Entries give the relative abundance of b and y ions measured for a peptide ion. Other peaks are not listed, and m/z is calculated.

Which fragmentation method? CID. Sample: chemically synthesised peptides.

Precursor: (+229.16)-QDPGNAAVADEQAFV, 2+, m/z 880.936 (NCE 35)
358.229	87	b1
464.250	43	y4
473.256	261	b2
593.293	43	y5
708.320	174	y6
741.373	174	b5
779.357	434	y7
812.410	261	b6
949.463	87	y9
982.516	999	b8
1020.500	43	y10
1053.553	391	b9
1168.580	130	b10
1288.617	87	y13
1297.622	87	b11
1425.681	43	b12
1496.718	43	b13

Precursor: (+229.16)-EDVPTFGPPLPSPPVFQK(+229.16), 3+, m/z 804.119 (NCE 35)
326.205	20	y3(2+)
376.276	60	y1
424.266	40	y5(2+)
472.792	989	y6(2+)
474.240	100	b2
504.334	60	y2
516.308	10	y7(2+)
564.834	999	y8(2+)
573.308	310	b3
651.403	100	y3
670.361	579	b4
718.429	889	y11(2+)
746.940	529	y12(2+)
750.471	40	y4
771.409	160	b5
820.474	70	y13(2+)
847.524	70	y5
870.998	10	y14(2+)
918.477	430	b6
919.524	320	y15(2+)
944.577	300	y6
969.059	10	y16(2+)
975.498	599	b7
1031.609	50	y7
1072.551	10	b8
1128.661	939	y8
1241.745	10	y9
1282.688	460	b10
1338.798	30	y10
1466.773	80	b12

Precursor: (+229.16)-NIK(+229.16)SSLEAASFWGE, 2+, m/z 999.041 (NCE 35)
344.213	50	b1
391.161	50	y3
457.297	33	b2
538.230	17	y4
615.877	466	b7(2+)
625.262	33	y5
651.395	433	b8(2+)
686.914	816	b9(2+)
696.299	33	y6
730.430	999	b10(2+)
767.336	50	y7
770.896	67	y12(2+)
803.964	666	b11(2+)
814.555	117	b3
827.438	33	y13(2+)
896.378	33	y8
897.004	649	b12(2+)
901.587	117	b4
925.514	766	b13(2+)
988.619	33	b5
1009.463	17	y9
1096.495	17	y10
1101.703	117	b6
1230.746	183	b7
1301.783	166	b8
1372.820	166	b9
1459.852	83	b10
1540.785	50	y12
1606.921	33	b11

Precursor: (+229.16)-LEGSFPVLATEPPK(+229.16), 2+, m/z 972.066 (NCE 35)
343.254	80	b1
376.276	589	y1
472.297	120	b2
473.328	170	y2
529.318	80	b3
570.381	999	y3
590.861	10	y9(2+)
616.350	180	b4
699.424	70	y4
707.911	30	y11(2+)
736.422	140	y12(2+)
763.419	460	b5
800.472	180	y5
800.943	130	y13(2+)
860.472	30	b6
871.509	180	y6
959.540	140	b7
984.593	60	y7
1072.624	150	b8
1143.661	70	b9
1180.714	230	y9
1244.709	50	b10
1327.782	30	y10
1373.751	350	b11
1414.814	20	y11
1471.836	50	y12
1567.857	10	b13
1600.878	10	y13

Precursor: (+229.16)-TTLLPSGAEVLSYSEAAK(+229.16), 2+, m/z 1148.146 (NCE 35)
331.218	10	b1
376.276	30	y1
432.266	120	b2
447.313	40	y2
518.350	80	y3
545.350	290	b3
647.393	20	y4
658.434	569	b4
734.425	80	y5
755.486	10	b5
819.433	20	y14(2+)
842.518	40	b6
875.975	20	y15(2+)
897.488	60	y6
899.540	20	b7
970.577	40	b8
984.520	140	y7
1097.604	100	y8
1099.620	60	b9
1196.672	70	y9
1198.688	70	b10
1311.772	80	b11
1325.715	60	y10
1396.752	30	y11
1398.804	30	b12
1453.774	60	y12
1540.806	40	y13
1561.867	20	b13
1637.858	999	y14
1750.943	120	y15
1777.942	40	b15
1848.979	30	b16
1864.026	30	y16
1920.016	50	b17
1965.074	20	y17

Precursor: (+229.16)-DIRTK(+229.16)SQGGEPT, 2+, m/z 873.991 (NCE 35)
345.197	20	b1
580.364	40	b6(2+)
644.393	20	b7(2+)
672.904	20	b8(2+)
701.896	999	y11(2+)
765.936	350	b10(2+)
814.462	60	b11(2+)
1133.600	10	y9
1402.785	30	y11
1530.864	20	b10

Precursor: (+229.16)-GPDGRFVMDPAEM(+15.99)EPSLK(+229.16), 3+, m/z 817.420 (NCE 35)
376.276	50	y1
479.769	10	b7(2+)
489.360	20	y2
499.271	190	b3
545.289	20	b8(2+)
576.392	20	y3
602.803	999	b9(2+)
623.831	20	y9(2+)
673.445	200	y4
686.848	20	b11(2+)
746.865	10	y11(2+)
751.369	100	b12(2+)
796.399	749	y12(2+)
802.487	30	y5
889.408	110	b14(2+)
949.523	40	y6
976.495	150	y15(2+)
1037.992	20	b17(2+)
1078.565	10	y7
1082.534	20	y17(2+)
1204.598	60	b9
1246.655	310	y9

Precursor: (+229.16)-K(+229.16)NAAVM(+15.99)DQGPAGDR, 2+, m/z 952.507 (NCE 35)
587.428	154	b1
700.337	999	y7
701.471	230	b2
815.364	77	y8
843.545	154	b4
865.451	154	b13(2+)
942.614	77	b5
1203.542	154	y12
1204.676	845	b7
1729.894	230	b13

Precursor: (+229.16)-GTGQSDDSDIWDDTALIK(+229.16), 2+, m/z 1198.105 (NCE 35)
376.276	240	y1
388.239	20	b2
445.261	20	b3
489.360	170	y2
573.319	80	b4
602.444	170	y3
660.351	50	b5
673.481	60	y4
774.529	689	y5
775.378	689	b6
889.556	629	y6
890.405	999	b7
975.978	60	y15(2+)
977.437	70	b8
1004.583	150	y7
1092.464	929	b9
1190.662	120	y8
1205.548	160	b10
1303.746	519	y9
1391.628	140	b11
1418.773	50	y10
1505.805	470	y11
1506.655	899	b12
1620.832	280	y12
1621.682	709	b13
1722.729	30	b14
1735.859	40	y13
1793.766	70	b15
1822.891	50	y14
1906.850	110	b16

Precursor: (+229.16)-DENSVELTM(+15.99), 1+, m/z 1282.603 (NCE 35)
474.240	60	b2
588.283	90	b3
675.315	160	b4
774.383	350	b5
903.426	809	b6
938.414	10	y8
1016.510	999	b7
1117.557	809	b8

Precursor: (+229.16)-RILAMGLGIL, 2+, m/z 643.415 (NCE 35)
245.186	20	y2
386.271	40	b1
407.762	50	b5(2+)
436.273	70	b6(2+)
472.313	30	y5
492.815	140	b7(2+)
499.355	50	b2
521.326	999	b8(2+)
577.868	819	b9(2+)
603.353	20	y6
612.439	80	b3
683.477	60	b4
787.475	20	y8
814.517	110	b5
871.539	80	b6
984.623	100	b7
1041.644	450	b8
1154.728	30	b9

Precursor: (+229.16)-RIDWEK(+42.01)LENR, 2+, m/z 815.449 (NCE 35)
289.162	110	y2
386.271	110	b1
418.204	10	y3
465.256	10	b5(2+)
499.355	40	b2
531.289	20	y4
550.309	50	b6(2+)
606.851	40	b7(2+)
614.382	869	b3
671.372	50	b8(2+)
701.394	260	y5
728.393	120	b9(2+)
800.462	40	b4
830.437	30	y6
929.504	170	b5
1016.516	999	y7
1099.610	40	b6
1131.543	70	y8
1212.694	40	b7
1244.627	100	y9
1341.736	250	b8
1455.779	80	b9

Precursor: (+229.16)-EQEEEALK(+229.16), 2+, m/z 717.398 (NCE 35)
359.213	500	b1
376.276	809	y1
487.271	360	b2
489.360	440	y2
560.397	859	y3
616.314	749	b3
689.440	599	y4
745.357	589	b4
818.482	589	y5
874.399	999	b5
945.436	729	b6
947.525	390	y6
1058.520	959	b7
1075.583	420	y7